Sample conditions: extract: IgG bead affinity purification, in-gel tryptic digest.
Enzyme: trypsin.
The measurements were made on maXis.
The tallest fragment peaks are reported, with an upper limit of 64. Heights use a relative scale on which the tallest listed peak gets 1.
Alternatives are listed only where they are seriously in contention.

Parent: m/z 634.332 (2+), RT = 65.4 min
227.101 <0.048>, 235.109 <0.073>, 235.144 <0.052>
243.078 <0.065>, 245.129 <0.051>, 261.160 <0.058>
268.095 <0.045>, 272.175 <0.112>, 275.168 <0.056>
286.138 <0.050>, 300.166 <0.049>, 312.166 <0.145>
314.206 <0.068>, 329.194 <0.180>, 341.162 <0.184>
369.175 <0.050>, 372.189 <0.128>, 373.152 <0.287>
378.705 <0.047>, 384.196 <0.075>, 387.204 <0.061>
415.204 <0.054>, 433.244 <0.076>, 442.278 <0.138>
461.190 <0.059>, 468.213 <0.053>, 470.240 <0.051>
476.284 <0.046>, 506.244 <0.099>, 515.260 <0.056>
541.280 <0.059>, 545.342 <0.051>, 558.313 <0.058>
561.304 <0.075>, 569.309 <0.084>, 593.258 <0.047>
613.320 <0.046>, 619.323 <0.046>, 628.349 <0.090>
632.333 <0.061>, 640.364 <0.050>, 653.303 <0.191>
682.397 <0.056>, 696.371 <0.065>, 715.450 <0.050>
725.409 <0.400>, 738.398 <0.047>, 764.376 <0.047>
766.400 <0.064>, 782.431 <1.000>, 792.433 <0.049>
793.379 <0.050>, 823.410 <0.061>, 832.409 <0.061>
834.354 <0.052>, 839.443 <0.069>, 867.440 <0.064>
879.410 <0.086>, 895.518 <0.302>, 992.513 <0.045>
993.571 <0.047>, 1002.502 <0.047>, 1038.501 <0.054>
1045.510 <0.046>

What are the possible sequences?
DAWLGPWIPGR - 99%

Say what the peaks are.
y3 +PGR 329.194
y4 +I 442.278
y5 +W 628.349
y6 +P 725.409
y7 +G 782.431
y8 +L 895.518
b3 +DAW 373.152
y3-NH3 312.166
int(GPW) 341.162

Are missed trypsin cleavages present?
Missed cleavages: none.

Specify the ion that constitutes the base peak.
The signal at m/z 782.431 is annotated y7: the last 7 residues (GPWIPGR), charge 1+.

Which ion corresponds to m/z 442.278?
The ion y4 accounts for m/z 442.278: the last 4 residues (IPGR), charge 1+.